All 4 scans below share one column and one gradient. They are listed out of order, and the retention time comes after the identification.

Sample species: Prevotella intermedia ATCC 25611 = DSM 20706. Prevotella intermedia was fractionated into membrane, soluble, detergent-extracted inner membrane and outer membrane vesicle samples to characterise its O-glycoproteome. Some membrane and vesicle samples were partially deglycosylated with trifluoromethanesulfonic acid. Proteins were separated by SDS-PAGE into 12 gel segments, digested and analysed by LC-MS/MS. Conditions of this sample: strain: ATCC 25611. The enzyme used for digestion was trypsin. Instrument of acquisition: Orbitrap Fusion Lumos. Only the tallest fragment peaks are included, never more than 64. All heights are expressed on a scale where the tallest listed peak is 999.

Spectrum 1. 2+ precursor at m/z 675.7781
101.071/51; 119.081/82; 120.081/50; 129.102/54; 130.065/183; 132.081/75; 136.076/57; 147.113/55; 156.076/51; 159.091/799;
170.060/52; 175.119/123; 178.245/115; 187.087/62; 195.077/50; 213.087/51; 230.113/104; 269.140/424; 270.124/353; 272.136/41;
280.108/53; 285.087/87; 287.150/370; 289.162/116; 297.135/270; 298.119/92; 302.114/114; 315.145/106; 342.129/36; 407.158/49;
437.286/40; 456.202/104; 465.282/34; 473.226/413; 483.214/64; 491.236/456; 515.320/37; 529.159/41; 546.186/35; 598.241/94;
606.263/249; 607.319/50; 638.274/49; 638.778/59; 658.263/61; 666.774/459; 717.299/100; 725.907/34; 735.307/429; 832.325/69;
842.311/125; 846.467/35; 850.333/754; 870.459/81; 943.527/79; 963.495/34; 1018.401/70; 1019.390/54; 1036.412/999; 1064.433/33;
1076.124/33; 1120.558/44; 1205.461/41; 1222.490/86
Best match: QWWDEDW(ox)NR (90%)
Fragment ions:
101.071	a1
159.091	Imm-W
175.119	y1
272.136	y2-NH3
287.150	a2
289.162	y2
297.135	b2-H2O
298.119	b2-NH3
302.114	WD internal
315.145	b2
473.226	a3
483.214	b3-H2O
491.236	y3
546.186	WDED internal
598.241	b4-H2O
606.263	y4
666.774	precursor-H2O++
717.299	y5-H2O
735.307	y5
832.325	y6-H2O
842.311	b6-H2O
850.333	y6
1018.401	y7-H2O
1019.390	y7-NH3
1036.412	y7
1205.461	y8-NH3
1222.490	y8
Retention time: 41.7 min

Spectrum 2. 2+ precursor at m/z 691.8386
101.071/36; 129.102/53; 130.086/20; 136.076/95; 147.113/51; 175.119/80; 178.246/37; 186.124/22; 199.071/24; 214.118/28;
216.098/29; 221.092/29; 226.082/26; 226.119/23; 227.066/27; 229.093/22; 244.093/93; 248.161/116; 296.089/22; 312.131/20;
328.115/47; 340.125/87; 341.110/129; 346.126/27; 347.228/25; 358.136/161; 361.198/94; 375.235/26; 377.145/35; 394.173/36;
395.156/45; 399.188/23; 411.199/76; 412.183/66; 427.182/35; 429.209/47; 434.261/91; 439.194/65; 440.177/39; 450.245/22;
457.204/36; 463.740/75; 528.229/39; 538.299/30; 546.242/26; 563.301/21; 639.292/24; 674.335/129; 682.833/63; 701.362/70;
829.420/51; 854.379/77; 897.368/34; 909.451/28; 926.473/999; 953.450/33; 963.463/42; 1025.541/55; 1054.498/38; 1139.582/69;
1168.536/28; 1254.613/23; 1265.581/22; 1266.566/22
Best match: QN(deam)NVPQYYTVR (95%)
Fragment ions:
101.071	a1
136.076	Imm-Y
175.119	y1
186.124	NV-CO internal
214.118	NV internal
216.098	a2
226.082	b2-H2O
226.119	PQ internal
227.066	b2-NH3
244.093	b2
340.125	b3-H2O
341.110	b3-NH3
358.136	b3
375.235	y3
429.209	a4
439.194	b4-H2O
440.177	b4-NH3
457.204	b4
463.740	y7++
538.299	y4
682.833	precursor-H2O++
701.362	y5
829.420	y6
909.451	y7-NH3
926.473	y7
1025.541	y8
1139.582	y9
1254.613	y10
Retention time: 29.9 min

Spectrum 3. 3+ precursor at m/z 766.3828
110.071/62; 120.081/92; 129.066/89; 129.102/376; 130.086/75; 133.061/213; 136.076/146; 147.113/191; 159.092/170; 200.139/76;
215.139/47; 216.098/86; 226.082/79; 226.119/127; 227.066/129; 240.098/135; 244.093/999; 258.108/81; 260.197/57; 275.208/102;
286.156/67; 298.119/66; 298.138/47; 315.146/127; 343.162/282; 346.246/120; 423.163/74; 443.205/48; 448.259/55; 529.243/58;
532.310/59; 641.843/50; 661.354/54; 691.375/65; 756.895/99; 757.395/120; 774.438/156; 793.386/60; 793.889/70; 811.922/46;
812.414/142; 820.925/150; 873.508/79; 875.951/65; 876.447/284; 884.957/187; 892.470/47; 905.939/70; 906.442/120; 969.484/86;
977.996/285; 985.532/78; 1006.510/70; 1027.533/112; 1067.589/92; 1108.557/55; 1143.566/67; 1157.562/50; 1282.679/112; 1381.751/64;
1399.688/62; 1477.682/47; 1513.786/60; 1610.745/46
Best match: DQVWQQMVTNH(cam)VLEADAKK (90%)
Fragment ions:
110.071	Imm-H
129.102	y1-H2O
130.086	y1-NH3
147.113	y1
159.092	Imm-W
200.139	AK internal
216.098	a2
226.082	b2-H2O
227.066	b2-NH3
244.093	b2
258.108	ADA internal
275.208	y2
286.156	VW internal
315.146	WQ internal
343.162	b3
346.246	y3
443.205	WQQ internal
529.243	b4
532.310	y5
641.843	y11++
661.354	y6
691.375	y12++
756.895	y13++
757.395	y13++ 13C
774.438	y7
811.922	y14-H2O++
812.414	y14-NH3++
820.925	y14++
873.508	y8
875.951	y15-H2O++
876.447	y15-NH3++
884.957	y15++
969.484	y16-NH3++
977.996	y16++
1027.533	y17++
1067.589	y9
1282.679	y11
1381.751	y12
Retention time: 38.0 min

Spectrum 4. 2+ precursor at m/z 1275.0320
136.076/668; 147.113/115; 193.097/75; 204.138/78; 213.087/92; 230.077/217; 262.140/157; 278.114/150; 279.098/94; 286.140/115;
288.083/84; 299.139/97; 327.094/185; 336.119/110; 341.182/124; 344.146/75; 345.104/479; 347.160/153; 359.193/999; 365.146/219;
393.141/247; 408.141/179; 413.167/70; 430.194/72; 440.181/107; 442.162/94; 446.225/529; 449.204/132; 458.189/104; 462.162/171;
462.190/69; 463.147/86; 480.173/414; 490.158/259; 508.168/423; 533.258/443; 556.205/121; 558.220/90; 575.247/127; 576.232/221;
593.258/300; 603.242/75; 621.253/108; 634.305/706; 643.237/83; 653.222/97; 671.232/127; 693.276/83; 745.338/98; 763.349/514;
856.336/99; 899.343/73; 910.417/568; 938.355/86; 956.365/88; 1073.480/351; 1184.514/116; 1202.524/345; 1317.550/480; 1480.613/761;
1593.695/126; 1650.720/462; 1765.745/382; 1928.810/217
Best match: IN(deam)DGGYYDGLYDEYFETSSPDK (95%)
Fragment ions:
136.076	Imm-Y
147.113	y1
213.087	PD internal
230.077	DGG internal
262.140	y2
278.114	GGY internal
279.098	YD internal
286.140	DGL internal
288.083	N(deam)DG internal
336.119	YDG internal
341.182	y3-H2O
344.146	b3
345.104	N(deam)DGG internal
359.193	y3
393.141	DGGY internal
408.141	YDE internal
430.194	a5
440.181	b5-H2O
442.162	YYD internal
446.225	y4
449.204	YDGL internal
458.189	b5
533.258	y5
593.258	a6
603.242	b6-H2O
621.253	b6
634.305	y6
745.338	y7-H2O
763.349	y7
899.343	b8
910.417	y8
938.355	b9-H2O
956.365	b9
1073.480	y9
1184.514	y10-H2O
1202.524	y10
1317.550	y11
1480.613	y12
1593.695	y13
1650.720	y14
1765.745	y15
1928.810	y16
Retention time: 49.5 min